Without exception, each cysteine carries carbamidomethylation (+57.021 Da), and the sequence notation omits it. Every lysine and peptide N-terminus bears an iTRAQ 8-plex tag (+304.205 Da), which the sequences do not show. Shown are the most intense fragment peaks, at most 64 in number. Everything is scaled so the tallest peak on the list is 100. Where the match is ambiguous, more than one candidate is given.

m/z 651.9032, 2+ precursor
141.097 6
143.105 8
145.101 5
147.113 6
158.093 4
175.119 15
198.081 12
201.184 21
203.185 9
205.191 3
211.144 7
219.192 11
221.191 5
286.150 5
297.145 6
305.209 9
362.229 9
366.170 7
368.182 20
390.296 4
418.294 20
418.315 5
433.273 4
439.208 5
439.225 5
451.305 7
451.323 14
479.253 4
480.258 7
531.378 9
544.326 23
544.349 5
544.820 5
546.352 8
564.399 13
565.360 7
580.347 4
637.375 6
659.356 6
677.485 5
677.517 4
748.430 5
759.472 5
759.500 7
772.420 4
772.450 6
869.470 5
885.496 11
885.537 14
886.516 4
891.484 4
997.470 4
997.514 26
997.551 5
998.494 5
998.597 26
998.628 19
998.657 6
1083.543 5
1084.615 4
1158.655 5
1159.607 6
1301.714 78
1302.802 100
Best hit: LLLDLQQR (high, 90%)
Mods: only the fixed ones
Elemental formula: C51[13C]7H103N16[15N]O16
Monoisotopic mass: 1301.7974 Da
Bond coverage: 5 of 7
Residues whose order the peaks leave open: L5-Q7
Annotated peaks:
  175.12 y1
  544.33 y4
  659.36 y5
  772.42 y6
  418.29 b1
  531.38 b2
  759.50 b4
  158.09 y1-NH3
  286.15 y2-NH3
  390.30 a1
  1302.80 precursor

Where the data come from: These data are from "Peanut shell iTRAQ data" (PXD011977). Origin (species): Arachis hypogaea. The sample: run type: fraction series; material: shell; extract: high-pH reversed-phase peptide fraction; itraq channels: mixed treatment conditions. Peptides were generated by digestion with trypsin. Spectra from TripleTOF 5600.